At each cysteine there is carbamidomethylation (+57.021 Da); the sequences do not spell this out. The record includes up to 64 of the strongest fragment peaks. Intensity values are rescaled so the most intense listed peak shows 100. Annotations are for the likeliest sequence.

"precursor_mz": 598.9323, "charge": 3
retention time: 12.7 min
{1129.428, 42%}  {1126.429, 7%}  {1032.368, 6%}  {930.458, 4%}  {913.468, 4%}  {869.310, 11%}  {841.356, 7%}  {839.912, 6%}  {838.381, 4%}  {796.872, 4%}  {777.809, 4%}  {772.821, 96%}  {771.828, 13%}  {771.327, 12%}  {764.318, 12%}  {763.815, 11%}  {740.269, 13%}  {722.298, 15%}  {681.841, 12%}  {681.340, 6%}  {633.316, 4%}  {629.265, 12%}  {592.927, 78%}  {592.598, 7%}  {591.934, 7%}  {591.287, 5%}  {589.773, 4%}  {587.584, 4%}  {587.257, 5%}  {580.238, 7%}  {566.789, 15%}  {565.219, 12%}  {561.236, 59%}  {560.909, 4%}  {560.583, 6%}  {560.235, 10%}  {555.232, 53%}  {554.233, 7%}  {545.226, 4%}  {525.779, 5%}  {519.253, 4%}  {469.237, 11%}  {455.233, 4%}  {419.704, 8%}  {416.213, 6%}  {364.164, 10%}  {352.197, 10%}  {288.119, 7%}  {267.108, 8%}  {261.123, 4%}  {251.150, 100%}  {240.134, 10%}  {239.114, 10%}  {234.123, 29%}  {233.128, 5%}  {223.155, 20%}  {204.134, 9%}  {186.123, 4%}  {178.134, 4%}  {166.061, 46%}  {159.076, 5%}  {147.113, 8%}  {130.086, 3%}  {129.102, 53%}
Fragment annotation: 251.15 b2, 772.82 y13++, 592.93 parent-H2O+++, 561.24 y14+++, 129.10 y1-H2O, 1129.43 y9, 223.16 a2, 722.30 y12++, 740.27 y6, 764.32 y13-H2O++ isotope, 629.27 y10++, 565.22 y9++, 869.31 y7, 763.82 y13-H2O++, 364.16 y3, 352.20 b3, 239.11 int. HT, 204.13 y2, 147.11 y1, 288.12 int. TGE, 841.36 y14++, 580.24 y5, 1032.37 y8, 416.21 int. TGEK, 233.13 int. PY-CO, 159.08 int. TG, 519.25 b9-H2O++, 261.12 int. PY, 186.12 y2-H2O, 130.09 y1-NH3
Proposed sequence: IHTGEKPYECSECGK [probable] / LHTGEKPYECSECGK [unlikely]
Modifications: only the fixed ones | Molecular formula: C74H115N21O27S2 | Mass error: +2.1 ppm | Backbone bonds with an ion: 12 of 14 | Precursor neutral mass: 1793.775 Da

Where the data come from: The sample under study is from Homo sapiens. The sample: strain: U2OS; treatment: hydroxyurea; time: 2 h; extract: His10-SUMO-2 conjugate purification (denaturing). Protein cleavage by trypsin. Which fragmentation method? HCD.